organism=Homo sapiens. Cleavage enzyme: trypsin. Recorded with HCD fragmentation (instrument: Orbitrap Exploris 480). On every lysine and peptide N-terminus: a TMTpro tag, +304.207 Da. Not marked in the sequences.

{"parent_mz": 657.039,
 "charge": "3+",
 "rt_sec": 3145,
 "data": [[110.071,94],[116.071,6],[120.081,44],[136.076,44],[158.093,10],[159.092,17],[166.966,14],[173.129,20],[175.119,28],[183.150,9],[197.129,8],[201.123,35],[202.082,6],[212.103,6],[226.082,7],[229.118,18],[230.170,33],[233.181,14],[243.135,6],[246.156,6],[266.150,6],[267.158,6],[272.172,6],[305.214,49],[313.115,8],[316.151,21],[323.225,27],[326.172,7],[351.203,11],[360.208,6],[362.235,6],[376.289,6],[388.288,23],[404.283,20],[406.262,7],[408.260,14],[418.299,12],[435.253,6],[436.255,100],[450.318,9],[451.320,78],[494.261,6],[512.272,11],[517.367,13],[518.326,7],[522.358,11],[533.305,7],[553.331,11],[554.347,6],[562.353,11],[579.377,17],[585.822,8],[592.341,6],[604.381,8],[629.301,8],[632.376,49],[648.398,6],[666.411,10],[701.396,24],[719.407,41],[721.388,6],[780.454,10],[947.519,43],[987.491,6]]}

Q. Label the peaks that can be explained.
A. y1 451.320, y2 579.377, y3 666.411, y4 780.454, b1 436.255, b2 533.305, b3 632.376, b4 719.407, b6 947.519, y2-NH3 562.353, y3-H2O 648.398, b4-H2O 701.396, a1 408.260, a3 604.381, internal-SID 316.151, internal-PVSID 512.272, tag ion 305.214

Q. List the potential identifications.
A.
  MPVSIDLENSQK 0.99

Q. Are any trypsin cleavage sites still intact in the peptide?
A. Count: 0.